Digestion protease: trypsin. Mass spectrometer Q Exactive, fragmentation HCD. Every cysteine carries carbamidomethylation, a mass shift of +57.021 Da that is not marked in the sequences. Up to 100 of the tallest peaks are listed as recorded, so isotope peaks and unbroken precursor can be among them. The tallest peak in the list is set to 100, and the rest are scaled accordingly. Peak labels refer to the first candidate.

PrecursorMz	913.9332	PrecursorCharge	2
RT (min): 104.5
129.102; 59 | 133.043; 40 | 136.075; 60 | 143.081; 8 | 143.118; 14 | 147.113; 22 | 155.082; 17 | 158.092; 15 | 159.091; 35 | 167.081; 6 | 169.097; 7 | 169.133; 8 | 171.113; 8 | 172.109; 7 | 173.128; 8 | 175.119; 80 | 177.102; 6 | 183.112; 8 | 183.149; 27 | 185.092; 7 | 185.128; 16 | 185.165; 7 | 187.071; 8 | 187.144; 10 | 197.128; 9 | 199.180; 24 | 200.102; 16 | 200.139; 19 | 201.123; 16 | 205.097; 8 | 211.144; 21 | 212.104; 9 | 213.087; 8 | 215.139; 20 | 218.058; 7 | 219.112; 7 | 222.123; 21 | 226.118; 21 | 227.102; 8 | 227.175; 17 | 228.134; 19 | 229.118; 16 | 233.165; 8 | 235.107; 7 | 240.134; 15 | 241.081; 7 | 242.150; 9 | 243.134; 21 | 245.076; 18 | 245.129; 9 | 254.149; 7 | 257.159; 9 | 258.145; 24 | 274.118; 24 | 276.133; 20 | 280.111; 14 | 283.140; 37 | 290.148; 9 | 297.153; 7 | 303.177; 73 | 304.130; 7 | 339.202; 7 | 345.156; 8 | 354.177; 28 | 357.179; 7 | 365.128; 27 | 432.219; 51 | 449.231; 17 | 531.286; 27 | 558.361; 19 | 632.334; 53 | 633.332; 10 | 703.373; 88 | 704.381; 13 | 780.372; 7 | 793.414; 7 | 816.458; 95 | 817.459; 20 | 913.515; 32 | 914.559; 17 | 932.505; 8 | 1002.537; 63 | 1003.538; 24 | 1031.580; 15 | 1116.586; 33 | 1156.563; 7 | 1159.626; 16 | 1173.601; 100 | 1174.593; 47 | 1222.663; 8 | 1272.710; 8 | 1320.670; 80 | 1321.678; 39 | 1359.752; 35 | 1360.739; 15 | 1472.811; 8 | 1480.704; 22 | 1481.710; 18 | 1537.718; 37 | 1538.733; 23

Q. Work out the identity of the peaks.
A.
* 133.043 = Imm-C(cam)
* 143.081 = b2
* 158.092 = y1-NH3
* 159.091 = Imm-W
* 173.128 = int. TV-CO
* 175.119 = y1
* 177.102 = int. FG-CO
* 183.112 = int. TV-H2O
* 185.128 = int. LA
* 201.123 = int. TV
* 205.097 = int. FG
* 218.058 = int. GC
* 219.112 = int. AF
* 229.118 = int. VE
* 276.133 = int. AFG
* 290.148 = b3
* 303.177 = y2
* 357.179 = int. VEQ
* 365.128 = int. FGC
* 432.219 = y3
* 531.286 = y4
* 632.334 = y5
* 703.373 = y6
* 704.381 = y6 iso1
* 816.458 = y7
* 817.459 = y7 iso1
* 1002.537 = y8
* 1003.538 = y8 iso1
* 1116.586 = y9
* 1156.563 = y10-NH3
* 1173.601 = y10
* 1320.670 = y11
* 1321.678 = y11 iso1
* 1480.704 = y12
* 1481.710 = y12 iso1
* 1537.718 = y13
* 1538.733 = y13 iso1

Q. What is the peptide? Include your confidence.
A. {"AAFGCFGNWLATVEQR": "99%"}

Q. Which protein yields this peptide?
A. WD repeat-containing protein 75 (WDR75, Q8IWA0), residues 393 to 408.

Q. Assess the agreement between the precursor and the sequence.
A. Theoretical m/z 913.9358; mass error -2.8 ppm.